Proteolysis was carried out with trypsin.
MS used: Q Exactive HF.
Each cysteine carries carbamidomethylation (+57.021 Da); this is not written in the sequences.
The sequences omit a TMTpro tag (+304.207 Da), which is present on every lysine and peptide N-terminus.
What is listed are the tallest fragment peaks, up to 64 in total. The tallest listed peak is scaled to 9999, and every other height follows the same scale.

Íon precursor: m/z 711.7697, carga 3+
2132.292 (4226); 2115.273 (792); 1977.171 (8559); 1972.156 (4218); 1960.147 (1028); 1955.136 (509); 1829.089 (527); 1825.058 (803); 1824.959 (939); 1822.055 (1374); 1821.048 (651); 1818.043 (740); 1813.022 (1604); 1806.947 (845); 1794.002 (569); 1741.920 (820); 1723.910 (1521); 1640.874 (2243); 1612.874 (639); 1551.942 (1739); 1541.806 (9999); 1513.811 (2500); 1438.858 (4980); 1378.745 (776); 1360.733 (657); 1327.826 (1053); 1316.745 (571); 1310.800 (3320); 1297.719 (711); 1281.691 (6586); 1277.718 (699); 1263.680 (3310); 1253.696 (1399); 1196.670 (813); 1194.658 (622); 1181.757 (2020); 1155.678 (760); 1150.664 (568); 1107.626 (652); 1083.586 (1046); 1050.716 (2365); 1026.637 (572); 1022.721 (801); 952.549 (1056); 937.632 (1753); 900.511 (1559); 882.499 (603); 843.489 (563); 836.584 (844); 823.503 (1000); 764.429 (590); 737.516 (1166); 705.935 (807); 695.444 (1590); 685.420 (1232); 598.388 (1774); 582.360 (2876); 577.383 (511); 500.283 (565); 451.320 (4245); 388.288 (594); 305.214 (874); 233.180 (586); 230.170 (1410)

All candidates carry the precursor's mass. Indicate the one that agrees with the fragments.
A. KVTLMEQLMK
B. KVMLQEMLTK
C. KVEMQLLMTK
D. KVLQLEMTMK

Pick A, KVTLMEQLMK.

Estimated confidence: 99%
Fragment annotation: 451.32 y1+, 582.36 y2+, 695.44 y3+, 823.50 y4+, 952.55 y5+, 1083.59 y6+, 1196.67 y7+, 1297.72 y8+, 737.52 b1+, 836.58 b2+, 937.63 b3+, 1050.72 b4+, 1181.76 b5+, 1310.80 b6+, 1438.86 b7+, 1551.94 b8+, 1022.72 a4+, 305.21 cleaved tag